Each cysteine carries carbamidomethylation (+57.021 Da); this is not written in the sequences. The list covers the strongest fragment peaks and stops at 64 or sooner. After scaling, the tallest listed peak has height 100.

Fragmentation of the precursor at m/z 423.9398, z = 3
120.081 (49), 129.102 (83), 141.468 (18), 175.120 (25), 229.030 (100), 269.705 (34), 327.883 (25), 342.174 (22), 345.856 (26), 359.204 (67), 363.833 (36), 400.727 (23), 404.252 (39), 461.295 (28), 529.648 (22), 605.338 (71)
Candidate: KKPVIVFVPSR [0.90]
Elemental formula: C61H104N16O13
Error: +0.5 ppm
Matched intensity: 47%
Backbone bonds with an ion: 4 of 10
Source protein: U5 small nuclear ribonucleoprotein 200 kDa helicase (SNRNP200, O75643)
Organism: Homo sapiens
Precursor neutral mass: 1268.798 Da
Peak assignments: Imm-F at 120.08 | b2^2 at 129.10 | y1 at 175.12 | y3-17 at 342.17 | y3 at 359.20 | y5 at 605.34

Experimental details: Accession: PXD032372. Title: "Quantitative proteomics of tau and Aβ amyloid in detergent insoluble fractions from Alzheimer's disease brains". Sample source (organism): Homo sapiens. Experimental condition: material: frontal cortex; clinical group: Alzheimer's disease. The proteins had been digested by Lys-N. Recorded with HCD fragmentation (instrument: Orbitrap Eclipse).